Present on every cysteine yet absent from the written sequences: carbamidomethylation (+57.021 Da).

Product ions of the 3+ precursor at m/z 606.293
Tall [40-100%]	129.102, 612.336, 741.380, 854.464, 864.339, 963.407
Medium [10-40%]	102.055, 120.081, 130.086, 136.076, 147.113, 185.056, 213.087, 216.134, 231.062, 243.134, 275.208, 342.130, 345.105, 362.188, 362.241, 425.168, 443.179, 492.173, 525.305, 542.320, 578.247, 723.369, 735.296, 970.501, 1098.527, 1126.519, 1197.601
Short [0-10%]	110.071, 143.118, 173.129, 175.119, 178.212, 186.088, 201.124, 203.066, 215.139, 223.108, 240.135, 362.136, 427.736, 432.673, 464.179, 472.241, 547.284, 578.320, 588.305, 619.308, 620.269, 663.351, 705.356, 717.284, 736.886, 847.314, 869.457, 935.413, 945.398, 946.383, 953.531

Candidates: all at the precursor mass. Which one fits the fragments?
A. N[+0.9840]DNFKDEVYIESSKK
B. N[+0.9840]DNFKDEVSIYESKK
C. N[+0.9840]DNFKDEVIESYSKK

C fits best. Matches (b and y ions) = 18 for A, 17 for B and 20 for C.

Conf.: 0.98
Peaks accounted for: 102.06 = immonium E | 120.08 = immonium F | 129.10 = y1-H2O | 130.09 = y1-NH3 | 136.08 = immonium Y | 147.11 = y1 | 203.07 = a2 | 215.14 = internal IE-CO | 216.13 = internal SK | 231.06 = b2 | 243.13 = internal IE | 275.21 = y2 | 345.11 = b3 | 362.19 = y6-H2O^2 | 362.24 = y3 | 427.74 = y7^2 | 432.67 = b7^2 | 464.18 = a4 | 472.24 = internal KDEV | 492.17 = b4 | 525.31 = y4 | 612.34 = y5 | 620.27 = b5 | 663.35 = y11^2 | 717.28 = b6-H2O | 723.37 = y6-H2O | 735.30 = b6 | 736.89 = y12^2 | 741.38 = y6 | 847.31 = b7-NH3 | 854.46 = y7 | 864.34 = b7 | 935.41 = a8 | 945.40 = b8-H2O | 946.38 = b8-NH3 | 953.53 = y8 | 963.41 = b8 | 1197.60 = y10